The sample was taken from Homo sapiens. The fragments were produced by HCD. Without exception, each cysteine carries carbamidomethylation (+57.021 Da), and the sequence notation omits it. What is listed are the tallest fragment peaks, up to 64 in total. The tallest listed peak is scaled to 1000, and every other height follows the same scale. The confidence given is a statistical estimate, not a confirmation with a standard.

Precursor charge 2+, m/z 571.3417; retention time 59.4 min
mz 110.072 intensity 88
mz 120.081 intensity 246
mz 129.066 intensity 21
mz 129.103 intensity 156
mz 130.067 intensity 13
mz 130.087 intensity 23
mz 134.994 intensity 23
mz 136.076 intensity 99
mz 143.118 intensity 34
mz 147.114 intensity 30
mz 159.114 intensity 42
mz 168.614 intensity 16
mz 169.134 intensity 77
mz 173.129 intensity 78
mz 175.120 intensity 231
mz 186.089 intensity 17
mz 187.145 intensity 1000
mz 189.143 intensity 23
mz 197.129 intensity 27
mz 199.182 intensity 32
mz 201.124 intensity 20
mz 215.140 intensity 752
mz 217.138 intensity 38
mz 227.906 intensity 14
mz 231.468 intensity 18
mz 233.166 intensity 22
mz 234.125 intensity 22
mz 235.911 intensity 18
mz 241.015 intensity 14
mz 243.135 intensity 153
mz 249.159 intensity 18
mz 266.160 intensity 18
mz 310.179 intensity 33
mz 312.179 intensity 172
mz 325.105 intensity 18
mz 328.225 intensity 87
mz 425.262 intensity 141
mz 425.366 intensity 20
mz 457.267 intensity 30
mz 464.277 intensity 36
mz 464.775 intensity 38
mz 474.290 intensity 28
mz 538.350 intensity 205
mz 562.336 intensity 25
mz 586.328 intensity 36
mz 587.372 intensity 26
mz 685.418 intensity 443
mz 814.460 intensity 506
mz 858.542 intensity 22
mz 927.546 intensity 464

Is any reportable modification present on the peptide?
No, there is none to report.

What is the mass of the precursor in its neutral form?
1140.669 Da, which is the difference m/z − 1.00728 multiplied by 2.

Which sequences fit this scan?
TLIEFLLHR, very strong

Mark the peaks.
110.072 -> immonium H | 120.081 -> immonium F | 175.120 -> y1 | 187.145 -> a2 | 197.129 -> b2-H2O | 215.140 -> b2 | 243.135 -> internal IE | 312.179 -> y2 | 328.225 -> b3 | 425.262 -> y3 | 457.267 -> b4 | 464.277 -> y7 2+ | 464.775 -> y7 2+ iso1 | 538.350 -> y4 | 562.336 -> p-H2O 2+ | 586.328 -> b5-H2O | 685.418 -> y5 | 814.460 -> y6 | 927.546 -> y7

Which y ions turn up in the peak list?
y1, y2, y3, y4, y5, y6 and y7.

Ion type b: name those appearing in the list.
b2, b3 and b4.

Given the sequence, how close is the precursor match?
Referenced to the computed m/z of 571.3400, the error is +2.9 ppm.

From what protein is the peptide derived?
Mediator of RNA polymerase II transcription subunit 14 (MED14, O60244), residues 53 to 61.